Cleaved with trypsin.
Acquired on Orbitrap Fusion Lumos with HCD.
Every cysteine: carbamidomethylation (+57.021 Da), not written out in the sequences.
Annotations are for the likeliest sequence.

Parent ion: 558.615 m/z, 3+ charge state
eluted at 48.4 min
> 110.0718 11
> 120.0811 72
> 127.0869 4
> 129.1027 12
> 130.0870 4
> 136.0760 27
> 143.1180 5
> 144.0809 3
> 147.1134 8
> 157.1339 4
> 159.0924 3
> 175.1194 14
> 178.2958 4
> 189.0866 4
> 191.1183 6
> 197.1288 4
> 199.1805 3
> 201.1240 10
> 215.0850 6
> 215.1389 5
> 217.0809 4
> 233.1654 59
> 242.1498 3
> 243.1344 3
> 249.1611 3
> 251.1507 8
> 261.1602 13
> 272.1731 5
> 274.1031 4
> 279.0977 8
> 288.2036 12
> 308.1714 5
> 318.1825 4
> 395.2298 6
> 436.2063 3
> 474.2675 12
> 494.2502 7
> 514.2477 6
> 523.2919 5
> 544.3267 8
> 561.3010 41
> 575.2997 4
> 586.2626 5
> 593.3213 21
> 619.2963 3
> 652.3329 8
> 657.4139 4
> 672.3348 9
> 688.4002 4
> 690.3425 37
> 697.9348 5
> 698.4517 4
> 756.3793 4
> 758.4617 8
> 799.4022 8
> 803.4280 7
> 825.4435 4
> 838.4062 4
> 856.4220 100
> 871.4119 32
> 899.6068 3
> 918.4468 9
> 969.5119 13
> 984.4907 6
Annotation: {"imm H": 110.0718, "imm Y": 136.0760, "imm W": 159.0924, "y1+": 175.1194, "b2+": 251.1507, "internal ESG": 274.1031, "y2+": 288.2036, "b3+": 308.1714, "b7++": 436.2063, "y4+": 474.2675, "b4+": 494.2502, "y5+": 561.3010, "b5+": 593.3213, "y6-H2O+": 672.3348, "y6+": 690.3425, "b6+": 756.3793, "y7+": 803.4280, "b7+": 871.4119, "y8+": 918.4468, "b8+": 984.4907}
Ranking: {"LHGWVYDIESGEIR": 0.99}
Modifications: none; Chemical formula: C76H112N20O23; Monoisotopic mass: 1672.8209 Da; Bond coverage: 11 of 13; Neutral mass: 1672.823 Da; Residues the ladder does not order: L1-H2, G11-E12